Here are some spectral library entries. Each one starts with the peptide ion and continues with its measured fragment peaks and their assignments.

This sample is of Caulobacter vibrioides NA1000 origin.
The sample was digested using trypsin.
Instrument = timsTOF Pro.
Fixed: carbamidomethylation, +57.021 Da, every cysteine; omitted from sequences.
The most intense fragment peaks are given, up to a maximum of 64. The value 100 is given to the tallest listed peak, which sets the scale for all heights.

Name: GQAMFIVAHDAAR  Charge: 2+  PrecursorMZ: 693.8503
	x:196.10 | i:5
	x:229.12 | i:6
	x:243.11 | i:6
	x:251.12 | i:6
	x:257.12 | i:51 | label:b3
	x:312.17 | i:6
	x:317.19 | i:28 | label:y3
	x:333.15 | i:12
	x:333.15 | i:8
	x:350.15 | i:15 | label:internal-AMF
	x:350.16 | i:5
	x:370.19 | i:6 | label:y7^2+
	x:395.17 | i:9
	x:404.19 | i:13
	x:415.20 | i:7
	x:421.26 | i:7
	x:424.20 | i:13
	x:426.73 | i:8 | label:y8^2+
	x:432.22 | i:34 | label:y4
	x:442.20 | i:11
	x:445.27 | i:7
	x:461.21 | i:11
	x:463.24 | i:5 | label:internal-AMFI
	x:463.26 | i:9
	x:465.23 | i:6
	x:472.25 | i:11
	x:491.21 | i:15
	x:507.24 | i:11
	x:518.20 | i:13 | label:b5-NH3
	x:535.23 | i:14 | label:b5
	x:536.27 | i:14
	x:549.27 | i:5
	x:552.26 | i:5 | label:y5-NH3
	x:562.30 | i:8
	x:569.28 | i:73 | label:y5
	x:573.32 | i:7
	x:601.81 | i:5
	x:602.31 | i:8
	x:603.29 | i:4
	x:620.32 | i:9 | label:a6
	x:623.30 | i:5 | label:y6-NH3
	x:634.31 | i:6
	x:640.32 | i:70 | label:y6
	x:641.30 | i:7
	x:648.32 | i:17 | label:b6
	x:657.83 | i:4
	x:676.34 | i:5
	x:676.82 | i:5
	x:719.35 | i:6
	x:739.38 | i:100 | label:y7
	x:744.44 | i:5
	x:748.38 | i:5
	x:817.00 | i:5
	x:825.42 | i:5
	x:852.47 | i:65 | label:y8
	x:852.89 | i:7
	x:965.51 | i:5
	x:999.54 | i:98 | label:y9
	x:1130.56 | i:21
	x:1130.58 | i:15 | label:y10
	x:1131.57 | i:26
	x:1201.61 | i:18 | label:y11
	x:1369.66 | i:18
	x:1387.68 | i:32
ID confidence: very strong, 99%

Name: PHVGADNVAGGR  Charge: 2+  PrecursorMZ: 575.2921
	x:235.12 | i:13 | label:b2
	x:237.13 | i:1 | label:internal-HV
	x:334.19 | i:6 | label:b3
	x:344.17 | i:1
	x:360.20 | i:1 | label:y4
	x:391.21 | i:1 | label:b4
	x:440.18 | i:1
	x:505.22 | i:1
	x:517.76 | i:1 | label:y11-H2O^2+
	x:531.76 | i:3
	x:532.26 | i:3
	x:537.22 | i:1
	x:545.21 | i:1
	x:558.27 | i:2
	x:566.29 | i:3 | label:prec-H2O^2+
	x:573.31 | i:4 | label:y6
	x:688.34 | i:4 | label:y7
	x:692.32 | i:1
	x:759.37 | i:4 | label:y8
	x:790.38 | i:1 | label:b8
	x:816.39 | i:30 | label:y9
	x:817.36 | i:1
	x:896.41 | i:1
	x:915.46 | i:34 | label:y10
	x:1052.52 | i:29 | label:y11
	x:1052.53 | i:2
	x:1149.58 | i:100 | label:prec
	x:1152.54 | i:3
ID confidence: very strong, 99%

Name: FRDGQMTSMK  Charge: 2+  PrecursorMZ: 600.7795
	x:254.15 | i:1
	x:273.13 | i:1
	x:278.15 | i:1 | label:y2
	x:365.18 | i:7 | label:y3
	x:387.67 | i:1
	x:393.67 | i:1
	x:402.71 | i:1
	x:414.19 | i:1
	x:419.20 | i:1 | label:b3
	x:429.72 | i:1
	x:453.20 | i:2 | label:b8-H2O^2+
	x:489.21 | i:1
	x:489.73 | i:1
	x:494.73 | i:1
	x:542.25 | i:1
	x:570.26 | i:1
	x:584.28 | i:1
	x:591.78 | i:4 | label:prec-H2O^2+
	x:592.27 | i:3 | label:prec-NH3^2+
	x:592.29 | i:2
	x:604.29 | i:3 | label:b5
	x:735.32 | i:5 | label:b6
	x:782.35 | i:2 | label:y7
	x:836.37 | i:2 | label:b7
	x:876.45 | i:2
	x:895.41 | i:2 | label:a8
	x:923.40 | i:2 | label:b8
	x:923.41 | i:2
	x:924.40 | i:3
	x:945.47 | i:2
	x:989.40 | i:1
	x:1009.45 | i:1
	x:1025.44 | i:5
	x:1054.46 | i:1 | label:b9
	x:1055.45 | i:1
	x:1200.55 | i:100 | label:prec
ID confidence: very strong, 99%